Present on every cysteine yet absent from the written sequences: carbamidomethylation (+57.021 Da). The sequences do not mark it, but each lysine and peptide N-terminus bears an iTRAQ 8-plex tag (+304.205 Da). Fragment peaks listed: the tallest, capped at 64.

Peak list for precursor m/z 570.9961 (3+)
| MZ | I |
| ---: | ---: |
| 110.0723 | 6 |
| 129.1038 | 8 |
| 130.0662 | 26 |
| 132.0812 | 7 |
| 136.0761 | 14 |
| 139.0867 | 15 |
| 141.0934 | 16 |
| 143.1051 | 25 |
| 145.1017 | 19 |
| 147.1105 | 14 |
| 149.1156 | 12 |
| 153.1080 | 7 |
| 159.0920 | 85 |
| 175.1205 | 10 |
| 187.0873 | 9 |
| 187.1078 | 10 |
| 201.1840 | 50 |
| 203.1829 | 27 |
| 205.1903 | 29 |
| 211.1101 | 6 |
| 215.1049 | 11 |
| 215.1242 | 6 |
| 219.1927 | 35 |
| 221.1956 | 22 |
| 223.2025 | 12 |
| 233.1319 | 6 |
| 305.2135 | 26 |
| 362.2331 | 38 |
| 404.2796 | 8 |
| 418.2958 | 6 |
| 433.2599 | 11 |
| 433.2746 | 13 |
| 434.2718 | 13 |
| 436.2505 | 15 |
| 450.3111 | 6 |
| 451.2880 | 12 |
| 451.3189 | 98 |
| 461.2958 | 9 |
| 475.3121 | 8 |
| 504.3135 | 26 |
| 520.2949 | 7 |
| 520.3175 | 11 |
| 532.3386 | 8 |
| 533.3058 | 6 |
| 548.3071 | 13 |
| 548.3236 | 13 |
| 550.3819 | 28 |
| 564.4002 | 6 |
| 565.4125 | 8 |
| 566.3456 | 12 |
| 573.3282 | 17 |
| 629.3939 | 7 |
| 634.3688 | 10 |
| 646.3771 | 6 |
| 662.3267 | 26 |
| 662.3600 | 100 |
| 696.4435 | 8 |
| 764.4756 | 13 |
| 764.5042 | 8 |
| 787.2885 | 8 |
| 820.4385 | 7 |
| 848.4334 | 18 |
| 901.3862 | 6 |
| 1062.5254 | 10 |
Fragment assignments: {"451.3189": "y(1) +K", "550.3819": "y(2) +V", "764.4756": "y(4) +DV", "362.2331": "b(1) +G", "548.3071": "b(2) +W", "662.3600": "b(3) +N", "848.4334": "b(4) +W", "1062.5254": "b(6) +VD", "573.3282": "y(7)-H2O++", "520.3175": "a(2)", "634.3688": "a(3)", "820.4385": "a(4)", "159.0920": "imm W", "305.2135": "intact tag"}
Proposed peptide: GWNWVDVVK, 0.99
Modified residues: only the fixed ones
Formula: C67[13C]14H123N19[15N]2O19
Calculated monoisotopic mass: 1709.9714 Da
Error: -2.9 ppm
Explained intensity: 42%
Source protein: RWD domain-containing protein (RWDD4, A0ABI7X0H0)
Position in protein: 169-177
Measured neutral mass: 1709.966 Da

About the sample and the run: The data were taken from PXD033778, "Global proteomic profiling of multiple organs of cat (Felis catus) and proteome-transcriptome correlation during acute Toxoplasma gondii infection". Sampled organism(s): Felis catus. Sample details: time: 7 days post-infection. Digest: trypsin. Mass spectrometer used: TripleTOF 5600.